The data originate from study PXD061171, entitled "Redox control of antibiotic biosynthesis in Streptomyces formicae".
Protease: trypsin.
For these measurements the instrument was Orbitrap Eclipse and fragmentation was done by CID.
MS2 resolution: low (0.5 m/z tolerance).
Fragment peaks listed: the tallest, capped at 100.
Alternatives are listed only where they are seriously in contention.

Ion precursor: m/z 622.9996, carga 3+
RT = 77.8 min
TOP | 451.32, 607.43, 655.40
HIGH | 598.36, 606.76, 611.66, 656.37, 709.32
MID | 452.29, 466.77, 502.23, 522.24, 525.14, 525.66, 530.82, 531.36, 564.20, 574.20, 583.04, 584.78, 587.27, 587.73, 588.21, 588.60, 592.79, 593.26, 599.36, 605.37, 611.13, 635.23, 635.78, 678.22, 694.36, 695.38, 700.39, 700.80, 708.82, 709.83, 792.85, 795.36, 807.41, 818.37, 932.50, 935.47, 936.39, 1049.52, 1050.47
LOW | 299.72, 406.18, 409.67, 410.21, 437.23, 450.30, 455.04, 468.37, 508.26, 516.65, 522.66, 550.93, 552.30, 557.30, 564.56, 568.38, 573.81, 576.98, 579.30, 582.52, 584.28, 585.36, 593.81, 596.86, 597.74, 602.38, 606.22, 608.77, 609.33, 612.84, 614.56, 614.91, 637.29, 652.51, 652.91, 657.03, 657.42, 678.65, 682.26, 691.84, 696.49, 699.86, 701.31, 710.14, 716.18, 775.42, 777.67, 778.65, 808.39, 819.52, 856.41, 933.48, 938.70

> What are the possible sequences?
EHAVWALQNYGFK(tmtpro) 0.99

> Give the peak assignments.
- 437.23: b_4
- 451.32: y_1
- 452.29: y_1 isotope
- 530.82: y_6++
- 587.73: y_7++
- 598.36: y_2
- 599.36: y_2 isotope
- 605.37: b_5-H2O
- 606.22: b_5-H2O isotope
- 606.76: b_10++
- 655.40: y_3
- 656.37: y_3 isotope
- 694.36: b_6
- 709.32: b_12++
- 807.41: b_7
- 808.39: b_7 isotope
- 818.37: y_4
- 932.50: y_5
- 933.48: y_5 isotope
- 935.47: b_8
- 1049.52: b_9
- 1050.47: b_9 isotope

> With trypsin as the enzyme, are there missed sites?
No site was missed.

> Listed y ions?
y1, y2, y3, y4, y5, y6 and y7.

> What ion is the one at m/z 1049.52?
You are looking at b_9 at m/z 1049.52, which corresponds to the first 9 residues (EHAVWALQN), charge 1+.